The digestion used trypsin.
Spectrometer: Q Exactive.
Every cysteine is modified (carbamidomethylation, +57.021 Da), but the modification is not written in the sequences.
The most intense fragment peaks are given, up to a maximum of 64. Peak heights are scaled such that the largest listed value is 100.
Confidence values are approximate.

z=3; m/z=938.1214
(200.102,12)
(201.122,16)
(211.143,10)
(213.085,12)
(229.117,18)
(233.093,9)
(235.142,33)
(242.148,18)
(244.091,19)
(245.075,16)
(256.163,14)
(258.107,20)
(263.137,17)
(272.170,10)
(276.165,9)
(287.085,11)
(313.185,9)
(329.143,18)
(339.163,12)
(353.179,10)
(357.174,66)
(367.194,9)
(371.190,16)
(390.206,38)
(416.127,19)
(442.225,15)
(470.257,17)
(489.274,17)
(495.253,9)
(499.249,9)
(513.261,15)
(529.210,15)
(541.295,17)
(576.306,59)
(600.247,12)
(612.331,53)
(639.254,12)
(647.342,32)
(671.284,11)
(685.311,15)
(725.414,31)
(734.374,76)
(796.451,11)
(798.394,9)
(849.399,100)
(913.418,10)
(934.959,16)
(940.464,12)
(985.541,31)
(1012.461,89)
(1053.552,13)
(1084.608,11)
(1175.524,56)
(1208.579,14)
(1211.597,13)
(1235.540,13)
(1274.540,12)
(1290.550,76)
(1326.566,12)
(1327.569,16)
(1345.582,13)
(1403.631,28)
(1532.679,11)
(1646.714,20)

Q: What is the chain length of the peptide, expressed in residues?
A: Peptide length = 25 residues.

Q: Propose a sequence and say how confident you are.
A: VEQIAAIAQELNELDYYDSASVNTR [almost certain]

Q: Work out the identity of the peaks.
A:
ion	m/z
int(AQ)	200.10
a2	201.12
b2	229.12
int(QI)	242.15
int(NE)	244.09
int(IAA)	256.16
int(EQ)	258.11
y2	276.17
int(QIA)	313.19
int(AQE)	329.14
b3-H2O	339.16
int(EQI-H2O)	353.18
b3	357.17
int(EQI)	371.19
y3	390.21
int(EQIA)	442.23
b4	470.26
y4	489.27
b5	541.30
y5	576.31
b6	612.33
y6	647.34
b7	725.41
y7	734.37
b8	796.45
y8	849.40
y9	1012.46
b10	1053.55
y10	1175.52
y11	1290.55
y12	1403.63
y13	1532.68
y14	1646.71

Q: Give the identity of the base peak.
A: The peak at m/z 849.399 is the ion y8, which here means the last 8 residues (DSASVNTR), charge 1+.

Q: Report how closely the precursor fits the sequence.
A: The theoretical value, m/z 938.1260, yields a relative error of -4.9 ppm.